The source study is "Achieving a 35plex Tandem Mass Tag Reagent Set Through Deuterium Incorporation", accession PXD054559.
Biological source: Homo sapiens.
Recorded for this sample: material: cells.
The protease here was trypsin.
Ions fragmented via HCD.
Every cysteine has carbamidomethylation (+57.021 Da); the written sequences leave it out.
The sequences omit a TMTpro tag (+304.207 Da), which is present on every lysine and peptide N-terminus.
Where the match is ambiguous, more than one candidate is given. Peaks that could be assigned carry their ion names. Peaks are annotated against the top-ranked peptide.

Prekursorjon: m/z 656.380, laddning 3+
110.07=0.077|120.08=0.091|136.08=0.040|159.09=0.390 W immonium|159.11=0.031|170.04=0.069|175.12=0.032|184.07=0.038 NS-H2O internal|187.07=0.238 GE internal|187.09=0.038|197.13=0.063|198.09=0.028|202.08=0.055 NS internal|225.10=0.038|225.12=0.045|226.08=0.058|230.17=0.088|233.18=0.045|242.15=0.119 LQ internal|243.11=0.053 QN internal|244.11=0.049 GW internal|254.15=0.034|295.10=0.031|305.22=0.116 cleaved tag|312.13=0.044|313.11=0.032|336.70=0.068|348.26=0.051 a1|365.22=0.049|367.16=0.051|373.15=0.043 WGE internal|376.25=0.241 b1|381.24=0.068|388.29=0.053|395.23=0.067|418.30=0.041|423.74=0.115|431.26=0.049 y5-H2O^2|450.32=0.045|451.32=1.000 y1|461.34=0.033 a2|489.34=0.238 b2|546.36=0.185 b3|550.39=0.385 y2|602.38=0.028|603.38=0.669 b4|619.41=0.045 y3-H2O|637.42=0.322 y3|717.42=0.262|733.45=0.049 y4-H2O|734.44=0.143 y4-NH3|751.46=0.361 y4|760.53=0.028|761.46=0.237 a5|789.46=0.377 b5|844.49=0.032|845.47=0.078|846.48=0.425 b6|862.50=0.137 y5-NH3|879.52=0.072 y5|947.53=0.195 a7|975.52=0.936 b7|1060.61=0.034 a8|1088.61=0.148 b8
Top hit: ALGGWGELQNSVK (secure, 99%)
Formula: C76[13C]14H145N19[15N]4O25
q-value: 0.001
From protein: Leukotriene A-4 hydrolase (LTA4H, P09960)
Protein positions: 343-355
Peptide ends: one end was not made by the enzyme